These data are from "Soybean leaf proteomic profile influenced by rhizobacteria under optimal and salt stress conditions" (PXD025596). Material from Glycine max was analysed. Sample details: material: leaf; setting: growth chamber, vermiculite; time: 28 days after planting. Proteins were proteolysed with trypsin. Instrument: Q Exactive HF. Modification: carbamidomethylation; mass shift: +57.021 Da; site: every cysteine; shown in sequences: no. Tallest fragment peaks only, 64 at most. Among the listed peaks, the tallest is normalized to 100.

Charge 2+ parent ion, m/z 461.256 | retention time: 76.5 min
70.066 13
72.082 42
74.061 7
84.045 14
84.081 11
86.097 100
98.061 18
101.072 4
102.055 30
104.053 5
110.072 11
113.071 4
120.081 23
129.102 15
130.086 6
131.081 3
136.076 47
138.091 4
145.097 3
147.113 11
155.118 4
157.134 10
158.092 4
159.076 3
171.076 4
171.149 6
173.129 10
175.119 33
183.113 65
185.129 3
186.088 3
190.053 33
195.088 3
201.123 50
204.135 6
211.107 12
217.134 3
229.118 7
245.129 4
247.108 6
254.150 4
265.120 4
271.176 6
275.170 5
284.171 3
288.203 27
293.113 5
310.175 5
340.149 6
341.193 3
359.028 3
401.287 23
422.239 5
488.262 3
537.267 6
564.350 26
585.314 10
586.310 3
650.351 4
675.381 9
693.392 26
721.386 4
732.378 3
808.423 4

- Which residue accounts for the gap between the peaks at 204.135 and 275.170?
  The step is 71.035; alanine (A) has residue mass 71.037 and matches it.

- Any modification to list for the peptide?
  No modification to report.

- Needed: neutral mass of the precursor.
  Result 920.497 Da; calc: (m/z − 1.00728) × 2.

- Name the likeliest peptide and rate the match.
  LSAIDFAGK, probability 99%

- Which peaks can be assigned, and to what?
  147.113,y1
204.135,y2
275.170,y3
422.239,y4
537.267,y5
650.351,y6
721.386,y7
808.423,y8
201.123,b2
129.102,y1-H2O
130.086,y1-NH3
183.113,b2-H2O
254.150,b3-H2O
173.129,a2
84.081,K-NH3 immonium
86.097,L/I immonium
120.081,F immonium